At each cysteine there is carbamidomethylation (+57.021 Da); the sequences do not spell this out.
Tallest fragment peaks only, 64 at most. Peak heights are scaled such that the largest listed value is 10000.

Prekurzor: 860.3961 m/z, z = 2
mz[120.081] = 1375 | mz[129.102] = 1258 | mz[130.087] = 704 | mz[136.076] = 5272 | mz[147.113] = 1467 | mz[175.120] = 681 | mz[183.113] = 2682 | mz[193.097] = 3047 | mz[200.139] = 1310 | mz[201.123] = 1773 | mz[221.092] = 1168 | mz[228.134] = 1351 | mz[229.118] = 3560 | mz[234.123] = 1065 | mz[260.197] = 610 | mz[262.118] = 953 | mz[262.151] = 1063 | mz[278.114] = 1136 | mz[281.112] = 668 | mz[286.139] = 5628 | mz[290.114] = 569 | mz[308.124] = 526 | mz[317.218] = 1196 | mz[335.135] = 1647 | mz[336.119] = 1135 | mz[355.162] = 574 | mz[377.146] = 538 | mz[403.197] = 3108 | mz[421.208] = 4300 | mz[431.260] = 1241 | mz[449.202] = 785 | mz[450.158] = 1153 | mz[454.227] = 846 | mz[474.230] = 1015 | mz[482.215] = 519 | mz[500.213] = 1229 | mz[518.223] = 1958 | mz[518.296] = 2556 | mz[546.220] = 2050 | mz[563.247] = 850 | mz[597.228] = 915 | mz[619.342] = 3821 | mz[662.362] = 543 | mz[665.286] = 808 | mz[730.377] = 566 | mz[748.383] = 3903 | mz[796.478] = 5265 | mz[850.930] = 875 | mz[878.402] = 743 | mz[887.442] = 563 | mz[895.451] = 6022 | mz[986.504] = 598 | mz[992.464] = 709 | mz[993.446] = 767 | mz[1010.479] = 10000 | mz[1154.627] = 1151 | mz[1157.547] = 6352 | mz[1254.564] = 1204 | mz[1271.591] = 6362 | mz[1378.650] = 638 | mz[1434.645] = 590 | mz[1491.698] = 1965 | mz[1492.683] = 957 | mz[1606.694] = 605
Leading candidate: LDGYNFDFETSNGIK
ID confidence: very high
Modified residues: none
Molecular formula: C77H110N18O27
Calculated monoisotopic mass: 1718.7788 Da
Mass error: -0.7 ppm
Source protein: Uncharacterized protein (PSYICH_LOCUS6101, A0A9P0CME9)
Residues: 40-54
Taxon: Psylliodes chrysocephalus
Peak labels: 1010.479 -> y9, 1271.591 -> y11, 1157.547 -> y10, 895.451 -> y8, 286.139 -> b3, 136.076 -> Y immonium, 421.208 -> a4, 748.383 -> y7, 619.342 -> y6, 229.118 -> b2, 193.097 -> internal-GY-CO, 518.296 -> y5, 546.220 -> b5-NH3, 201.123 -> a2, 335.135 -> internal-GYN, 147.113 -> y1, 120.081 -> F immonium, 129.102 -> y1-H2O, 431.260 -> y4, 1254.564 -> y11-NH3, 317.218 -> y3, 221.092 -> internal-GY, 278.114 -> internal-YN, 336.119 -> internal-DGY, 234.123 -> internal-NF-CO, 262.118 -> internal-NF, 563.247 -> b5, 449.202 -> b4, 993.446 -> y9-NH3, 992.464 -> y9-H2O, 130.087 -> y1-NH3, 260.197 -> y2, 1606.694 -> y14, 1434.645 -> y12, 730.377 -> y7-H2O, 377.146 -> internal-NFD

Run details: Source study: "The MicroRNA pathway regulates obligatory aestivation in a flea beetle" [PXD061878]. The origin of the sample is Psylliodes chrysocephalus. Sample conditions: material: whole body, adult females (pool of 4). Protein cleavage by trypsin. Instrument: Q Exactive (fragmentation by HCD).